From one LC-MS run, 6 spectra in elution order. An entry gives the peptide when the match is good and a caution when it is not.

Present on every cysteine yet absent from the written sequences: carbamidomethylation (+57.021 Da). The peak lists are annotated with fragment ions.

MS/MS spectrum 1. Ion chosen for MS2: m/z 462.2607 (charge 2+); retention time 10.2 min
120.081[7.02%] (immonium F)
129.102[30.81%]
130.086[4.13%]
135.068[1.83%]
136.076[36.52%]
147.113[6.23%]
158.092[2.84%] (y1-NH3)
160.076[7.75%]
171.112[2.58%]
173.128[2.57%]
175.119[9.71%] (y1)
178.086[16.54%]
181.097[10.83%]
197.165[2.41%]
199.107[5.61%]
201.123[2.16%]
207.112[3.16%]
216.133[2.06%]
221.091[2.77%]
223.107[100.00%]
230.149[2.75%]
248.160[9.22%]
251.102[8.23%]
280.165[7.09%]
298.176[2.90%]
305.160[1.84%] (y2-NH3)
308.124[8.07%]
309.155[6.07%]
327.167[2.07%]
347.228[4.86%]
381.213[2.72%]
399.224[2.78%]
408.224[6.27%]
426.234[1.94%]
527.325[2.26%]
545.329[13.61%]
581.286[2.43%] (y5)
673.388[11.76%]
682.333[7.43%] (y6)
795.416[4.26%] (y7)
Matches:
1. KLTGMAFR 0.90
Calculated mass: 922.5059 Da; Mass error: +1.1 ppm; Explained intensity: 10%; Bonds covered: 4 of 7

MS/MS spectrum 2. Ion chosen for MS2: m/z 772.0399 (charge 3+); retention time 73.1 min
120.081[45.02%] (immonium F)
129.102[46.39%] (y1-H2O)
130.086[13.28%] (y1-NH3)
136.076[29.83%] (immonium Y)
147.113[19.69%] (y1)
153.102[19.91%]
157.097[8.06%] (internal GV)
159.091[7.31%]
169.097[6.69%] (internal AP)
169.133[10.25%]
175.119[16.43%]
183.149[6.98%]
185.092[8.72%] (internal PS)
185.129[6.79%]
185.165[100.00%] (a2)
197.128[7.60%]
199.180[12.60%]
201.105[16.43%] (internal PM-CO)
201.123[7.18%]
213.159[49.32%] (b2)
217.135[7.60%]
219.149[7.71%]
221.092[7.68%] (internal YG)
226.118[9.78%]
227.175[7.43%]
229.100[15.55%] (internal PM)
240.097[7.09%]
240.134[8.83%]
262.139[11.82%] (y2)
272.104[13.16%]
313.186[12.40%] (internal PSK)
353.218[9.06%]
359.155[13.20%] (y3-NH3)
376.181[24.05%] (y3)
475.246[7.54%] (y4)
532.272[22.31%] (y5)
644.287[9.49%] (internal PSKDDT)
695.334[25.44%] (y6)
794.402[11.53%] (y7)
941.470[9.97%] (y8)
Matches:
1. VIMSAPSKDDTPMFVYGVNDK 0.90
Calculated mass: 2313.1021 Da; Mass error: -1.8 ppm; Explained intensity: 76%; Bonds covered: 9 of 20

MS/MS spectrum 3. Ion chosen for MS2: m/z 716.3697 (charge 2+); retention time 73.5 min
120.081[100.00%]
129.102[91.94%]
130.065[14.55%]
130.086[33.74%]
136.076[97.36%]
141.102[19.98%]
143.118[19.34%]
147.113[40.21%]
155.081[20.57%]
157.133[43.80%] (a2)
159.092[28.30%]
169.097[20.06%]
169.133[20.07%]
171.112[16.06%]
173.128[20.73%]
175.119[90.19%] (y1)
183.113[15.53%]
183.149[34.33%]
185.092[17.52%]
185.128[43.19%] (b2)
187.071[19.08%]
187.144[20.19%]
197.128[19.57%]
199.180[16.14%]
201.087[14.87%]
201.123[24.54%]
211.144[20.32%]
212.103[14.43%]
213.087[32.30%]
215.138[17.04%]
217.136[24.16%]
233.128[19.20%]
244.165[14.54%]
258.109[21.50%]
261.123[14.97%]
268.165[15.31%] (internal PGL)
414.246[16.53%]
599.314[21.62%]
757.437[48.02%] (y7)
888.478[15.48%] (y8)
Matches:
1. IAETEMPGLMAIR 0.45
2. IAETEMPGLMALR 0.45

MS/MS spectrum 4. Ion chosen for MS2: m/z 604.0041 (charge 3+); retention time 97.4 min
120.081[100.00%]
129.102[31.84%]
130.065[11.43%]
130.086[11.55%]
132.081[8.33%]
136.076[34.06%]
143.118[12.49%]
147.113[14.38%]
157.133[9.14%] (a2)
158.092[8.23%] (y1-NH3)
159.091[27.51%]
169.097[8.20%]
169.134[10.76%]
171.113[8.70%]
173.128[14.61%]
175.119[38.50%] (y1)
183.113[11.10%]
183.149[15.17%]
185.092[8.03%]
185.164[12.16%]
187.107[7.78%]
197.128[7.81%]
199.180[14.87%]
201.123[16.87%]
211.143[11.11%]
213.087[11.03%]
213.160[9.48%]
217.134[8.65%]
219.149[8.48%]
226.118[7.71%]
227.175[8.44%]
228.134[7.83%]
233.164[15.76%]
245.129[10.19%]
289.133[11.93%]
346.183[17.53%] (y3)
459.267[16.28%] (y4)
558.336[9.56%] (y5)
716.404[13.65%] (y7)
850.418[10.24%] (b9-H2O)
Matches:
1. IAHGMLSASLISAVLGNR 0.90
Calculated mass: 1808.9931 Da; Mass error: -1.4 ppm; Explained intensity: 20%; Bonds covered: 5 of 17

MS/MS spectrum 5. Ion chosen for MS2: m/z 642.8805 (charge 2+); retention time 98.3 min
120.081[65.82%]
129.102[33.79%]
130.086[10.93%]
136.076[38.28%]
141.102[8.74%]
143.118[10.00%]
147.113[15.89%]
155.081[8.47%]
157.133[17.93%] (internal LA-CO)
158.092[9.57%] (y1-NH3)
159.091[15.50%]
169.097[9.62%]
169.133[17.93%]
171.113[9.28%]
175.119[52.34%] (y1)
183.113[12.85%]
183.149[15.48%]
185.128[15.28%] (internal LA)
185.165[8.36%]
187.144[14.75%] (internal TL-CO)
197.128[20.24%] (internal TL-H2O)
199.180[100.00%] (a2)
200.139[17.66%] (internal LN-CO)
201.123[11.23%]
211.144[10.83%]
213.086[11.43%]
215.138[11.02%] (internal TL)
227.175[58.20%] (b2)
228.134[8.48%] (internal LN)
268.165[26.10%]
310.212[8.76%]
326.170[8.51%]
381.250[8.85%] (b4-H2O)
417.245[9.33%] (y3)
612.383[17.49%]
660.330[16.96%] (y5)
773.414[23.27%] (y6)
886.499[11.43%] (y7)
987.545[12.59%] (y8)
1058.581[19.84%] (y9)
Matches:
1. LLATLLNELER 0.99
Calculated mass: 1283.7449 Da; Mass error: +1.2 ppm; Explained intensity: 53%; Bonds covered: 7 of 10; Source protein: Acetyl-CoA acetyltransferase (BN381_70026, R4Z7D7)

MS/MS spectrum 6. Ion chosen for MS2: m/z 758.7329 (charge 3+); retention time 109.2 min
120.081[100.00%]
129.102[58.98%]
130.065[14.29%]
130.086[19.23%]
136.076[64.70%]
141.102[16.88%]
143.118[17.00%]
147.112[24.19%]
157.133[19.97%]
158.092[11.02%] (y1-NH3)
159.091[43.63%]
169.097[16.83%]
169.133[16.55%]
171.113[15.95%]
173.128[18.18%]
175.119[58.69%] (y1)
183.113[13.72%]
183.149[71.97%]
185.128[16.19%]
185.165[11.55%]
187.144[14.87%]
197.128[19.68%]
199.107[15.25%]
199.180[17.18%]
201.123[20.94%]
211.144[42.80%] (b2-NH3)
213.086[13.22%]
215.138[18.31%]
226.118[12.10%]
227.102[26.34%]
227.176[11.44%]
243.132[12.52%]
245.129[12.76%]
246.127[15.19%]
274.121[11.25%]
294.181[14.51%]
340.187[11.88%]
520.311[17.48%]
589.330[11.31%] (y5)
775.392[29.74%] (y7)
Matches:
1. KVQSLDMTPIICIGETLAER 0.60

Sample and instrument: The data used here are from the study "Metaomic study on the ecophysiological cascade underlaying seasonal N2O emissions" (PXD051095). Long-term metaproteomics, resolved with metagenomes, was combined with ex situ kinetic tests to study the ecophysiology of a nitrous oxide (N2O)-emitting wastewater treatment plant community across seasons. The aim was to find the environmental and operational triggers of nitrification imbalance that lead to N2O emissions. Runs are activated sludge biomass samples collected over time. The sample: organism: wastewater treatment plant microbial community; extract: total protein, tryptic peptides. Protease: trypsin. Spectra from Q Exactive Plus, fragmentation method HCD.